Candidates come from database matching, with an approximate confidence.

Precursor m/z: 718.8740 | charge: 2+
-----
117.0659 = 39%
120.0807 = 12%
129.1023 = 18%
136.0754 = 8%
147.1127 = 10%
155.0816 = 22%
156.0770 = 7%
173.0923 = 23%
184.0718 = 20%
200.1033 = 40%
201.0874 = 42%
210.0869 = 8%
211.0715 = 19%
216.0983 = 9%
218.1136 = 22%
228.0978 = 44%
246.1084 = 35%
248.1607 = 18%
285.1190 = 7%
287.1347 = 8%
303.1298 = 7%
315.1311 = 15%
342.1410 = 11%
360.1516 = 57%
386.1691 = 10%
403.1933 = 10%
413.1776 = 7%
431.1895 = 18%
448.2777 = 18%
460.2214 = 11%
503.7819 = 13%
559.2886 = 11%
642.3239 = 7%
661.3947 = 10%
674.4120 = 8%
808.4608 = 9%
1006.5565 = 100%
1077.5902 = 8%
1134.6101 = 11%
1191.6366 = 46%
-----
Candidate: [+57.0215]-STGGAPTFNVTVTK (uncertain, 55%)
Fragment ions: 1006.5565 y9 | 360.1516 b4 | 1191.6366 y12 | 228.0978 b2-H2O | 117.0659 a1 | 246.1084 b2 | 218.1136 a2 | 248.1607 y2 | 129.1023 y1-H2O | 448.2777 y4 | 431.1895 b5 | 503.7819 y9++ | 120.0807 immonium F | 1134.6101 y11 | 559.2886 int. PTFNV | 460.2214 int. PTFN | 342.1410 b4-H2O | 147.1127 y1 | 403.1933 a5 | 216.0983 int. TGG | 808.4608 y7 | 287.1347 int. TGGA | 1077.5902 y10 | 303.1298 b3 | 285.1190 b3-H2O | 413.1776 b5-H2O

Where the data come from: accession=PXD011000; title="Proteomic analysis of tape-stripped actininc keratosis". The origin of the sample is Homo sapiens. Sample conditions: material: skin stratum corneum (tape strip); clinical group: actinic keratosis lesion. The digestion used trypsin. Instrument and fragmentation method: Q Exactive, HCD.